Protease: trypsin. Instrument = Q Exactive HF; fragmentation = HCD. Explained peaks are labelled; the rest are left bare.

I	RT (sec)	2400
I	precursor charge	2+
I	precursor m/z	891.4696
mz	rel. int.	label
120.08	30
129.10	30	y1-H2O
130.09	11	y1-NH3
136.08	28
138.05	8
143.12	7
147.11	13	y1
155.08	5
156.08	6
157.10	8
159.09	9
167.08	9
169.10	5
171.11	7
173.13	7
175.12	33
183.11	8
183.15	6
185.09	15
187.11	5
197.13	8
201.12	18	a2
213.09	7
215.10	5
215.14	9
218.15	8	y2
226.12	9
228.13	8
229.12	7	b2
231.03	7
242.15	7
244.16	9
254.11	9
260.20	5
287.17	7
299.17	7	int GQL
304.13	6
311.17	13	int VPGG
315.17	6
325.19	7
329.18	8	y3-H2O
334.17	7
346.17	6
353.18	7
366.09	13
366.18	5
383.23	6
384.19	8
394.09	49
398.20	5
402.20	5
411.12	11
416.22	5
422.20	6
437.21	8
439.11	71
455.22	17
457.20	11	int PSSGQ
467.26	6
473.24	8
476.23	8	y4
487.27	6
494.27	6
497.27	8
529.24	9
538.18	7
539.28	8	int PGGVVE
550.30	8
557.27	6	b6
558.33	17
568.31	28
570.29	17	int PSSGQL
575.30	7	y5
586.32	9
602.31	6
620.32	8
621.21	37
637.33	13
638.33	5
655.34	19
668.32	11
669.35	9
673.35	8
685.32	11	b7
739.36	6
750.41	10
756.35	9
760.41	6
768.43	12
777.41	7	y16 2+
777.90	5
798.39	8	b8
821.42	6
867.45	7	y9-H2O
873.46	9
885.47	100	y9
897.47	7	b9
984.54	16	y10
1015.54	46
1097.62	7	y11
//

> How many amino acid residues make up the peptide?
It has 18 residues.

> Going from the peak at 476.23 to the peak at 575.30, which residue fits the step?
Between the peaks lies a gap of 99.07, matching valine (V), for which the residue mass is 99.07.

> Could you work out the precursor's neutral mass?
The calculation (m/z − 1.00728) × 2 returns 1780.925 Da.

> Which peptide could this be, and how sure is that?
LDPSSGQLVPGGVVEEAK (prob. 99%)

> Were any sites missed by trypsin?
The peptide contains none.

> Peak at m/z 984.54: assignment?
The peak at m/z 984.54 belongs to y10, i.e. the last 10 residues (VPGGVVEEAK), charge 1+.